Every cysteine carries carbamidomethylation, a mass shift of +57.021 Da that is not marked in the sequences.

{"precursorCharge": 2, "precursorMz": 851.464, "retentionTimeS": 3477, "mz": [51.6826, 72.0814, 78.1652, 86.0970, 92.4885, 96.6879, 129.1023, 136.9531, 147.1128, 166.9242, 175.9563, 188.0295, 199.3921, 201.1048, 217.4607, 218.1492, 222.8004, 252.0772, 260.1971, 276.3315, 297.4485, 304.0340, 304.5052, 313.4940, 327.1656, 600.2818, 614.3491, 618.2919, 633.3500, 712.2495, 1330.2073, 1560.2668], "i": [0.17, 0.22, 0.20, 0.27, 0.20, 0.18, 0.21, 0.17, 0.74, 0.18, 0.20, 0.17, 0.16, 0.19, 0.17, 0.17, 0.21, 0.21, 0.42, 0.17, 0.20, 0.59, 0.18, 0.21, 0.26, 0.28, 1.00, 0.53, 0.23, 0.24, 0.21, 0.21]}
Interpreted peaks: 147.1128 -> y1, 260.1971 -> y2, 614.3491 -> y5, 618.2919 -> b6, 327.1656 -> b4-H2O, 600.2818 -> b6-H2O, 129.1023 -> a2, 72.0814 -> imm V, 86.0970 -> imm L/I
Proposed sequence: GVSTCILGATKPEQIK (confidence 90%)
Modified residues: only the fixed ones; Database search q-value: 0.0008; From protein: Voltage-gated potassium channel protein beta-2 subunit (CNAG_04209, J9VR76); Organism: Cryptococcus neoformans; Order not shown by the fragments: G1-I6, L7-K11, P12-Q14

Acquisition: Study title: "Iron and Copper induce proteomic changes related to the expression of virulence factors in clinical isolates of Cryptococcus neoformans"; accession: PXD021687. Species of origin: Cryptococcus neoformans VNI. Experimental condition: strain: clinical isolate 2807 (VNI); material: cytoplasmic protein extract of yeast cells; medium: minimal medium. Peptides were generated by digestion with trypsin. What were the spectra measured on? Q Exactive HF.